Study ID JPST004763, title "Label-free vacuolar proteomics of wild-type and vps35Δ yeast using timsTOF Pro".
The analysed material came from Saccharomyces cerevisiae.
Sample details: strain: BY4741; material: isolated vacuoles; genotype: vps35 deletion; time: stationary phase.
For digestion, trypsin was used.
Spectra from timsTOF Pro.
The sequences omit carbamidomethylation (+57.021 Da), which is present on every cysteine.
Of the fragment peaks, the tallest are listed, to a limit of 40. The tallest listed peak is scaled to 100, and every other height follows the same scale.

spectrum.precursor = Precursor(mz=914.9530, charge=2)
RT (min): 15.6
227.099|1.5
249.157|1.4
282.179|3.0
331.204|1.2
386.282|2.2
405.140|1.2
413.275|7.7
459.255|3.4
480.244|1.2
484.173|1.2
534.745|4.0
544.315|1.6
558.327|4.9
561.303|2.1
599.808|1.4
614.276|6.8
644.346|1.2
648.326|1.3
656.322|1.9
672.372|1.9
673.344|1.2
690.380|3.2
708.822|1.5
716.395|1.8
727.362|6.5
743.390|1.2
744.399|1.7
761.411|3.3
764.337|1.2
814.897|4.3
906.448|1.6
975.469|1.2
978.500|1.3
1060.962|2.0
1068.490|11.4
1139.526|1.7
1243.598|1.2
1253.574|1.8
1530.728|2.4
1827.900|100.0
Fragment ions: {"y9": 1068.490, "b4": 413.275, "y5": 614.276, "y6": 727.362, "b5-H2O": 558.327, "y14^2": 814.897, "y9^2": 534.745, "b7": 761.411, "b6": 690.380, "b3-H2O": 282.179, "b6-H2O": 672.372, "y11": 1253.574, "y10": 1139.526, "b7-NH3": 744.399, "prec-NH3^2": 906.448, "y12^2": 708.822, "b6-NH3": 673.344}
Likeliest peptide: VTVLYNAPEDIGNHMR - fairly high
Modifications: none; Chemical formula: C79H125N23O25S; Matched intensity: 33%; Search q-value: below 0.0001; From protein: Protein PBN1 (PBN1, P25580); Protein positions: 7-22; Taxon: Saccharomyces cerevisiae; Measured neutral mass: 1827.891 Da; Residues the ladder does not order: V1-T2, V3-L4, P8-D10, G12-R16